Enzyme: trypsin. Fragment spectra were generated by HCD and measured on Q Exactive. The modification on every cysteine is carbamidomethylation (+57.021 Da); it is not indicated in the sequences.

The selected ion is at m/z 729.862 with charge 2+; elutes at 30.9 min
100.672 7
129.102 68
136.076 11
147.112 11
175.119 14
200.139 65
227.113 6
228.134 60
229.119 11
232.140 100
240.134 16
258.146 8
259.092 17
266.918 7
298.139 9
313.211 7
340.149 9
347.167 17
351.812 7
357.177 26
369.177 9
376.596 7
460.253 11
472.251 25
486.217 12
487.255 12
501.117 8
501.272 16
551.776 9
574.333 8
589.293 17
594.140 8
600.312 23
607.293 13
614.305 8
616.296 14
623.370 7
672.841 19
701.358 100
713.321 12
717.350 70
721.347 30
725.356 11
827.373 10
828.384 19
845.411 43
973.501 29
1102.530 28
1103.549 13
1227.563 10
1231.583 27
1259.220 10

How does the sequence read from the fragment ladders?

The precursor at m/z 729.862, charge 2+, has a neutral mass of 1457.709 Da.

The y ladder begins at 19.018 (water plus a proton) and is read from the C-terminus:
y1 175.119: +156.101 = R
y2 232.140: +57.021 = G
y3 347.167: +115.027 = D
y4 460.253: +113.086 = L/I
y5 589.293: +129.040 = E
y? 717.350: +128.057 = a gap, perhaps Q, or A + G
y? 845.411: +128.061 = Q
y? 973.501: +128.090 = K
y? 1231.583: +258.082 = perhaps E + E
Going from the last y ion to the whole peptide (MH+): 227.13 = a gap, perhaps A + R, or L/I + N, or Q + V

b series | from N-terminus | start H+ (1.007):
b2 228.134: +227.127 = a gap, perhaps A + R, or L/I + N, or Q + V
b3 357.177: +129.043 = E
b4 486.217: +129.040 = E
b5 614.305: +128.088 = K

Combined: [227.127 Da]EEKQ[128.057 Da]ELDGR. These steps give only the mass of each gap. L is written for L/I.

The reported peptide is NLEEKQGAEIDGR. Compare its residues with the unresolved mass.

NL weighs 227.127, for the gap of 227.127.
GA weighs 128.059, for the gap of 128.057.
Its calculated mass is 1457.711 Da, and the precursor gives 1457.709.

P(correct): 99%
Matched peaks:
175.119,y1
232.140,y2
347.167,y3
460.253,y4
589.293,y5
717.350,y7
845.411,y8
973.501,y9
487.255,y9++
551.776,y10++
1231.583,y11
616.296,y11++
672.841,y12++
228.134,b2
357.177,b3
486.217,b4
614.305,b5
828.384,y8-NH3
607.293,y11-H2O++
340.149,b3-NH3
200.139,a2
721.347,prec-NH3++
229.119,int(ID)
240.134,int(EK-H2O)
258.146,int(EK)
259.092,int(EE)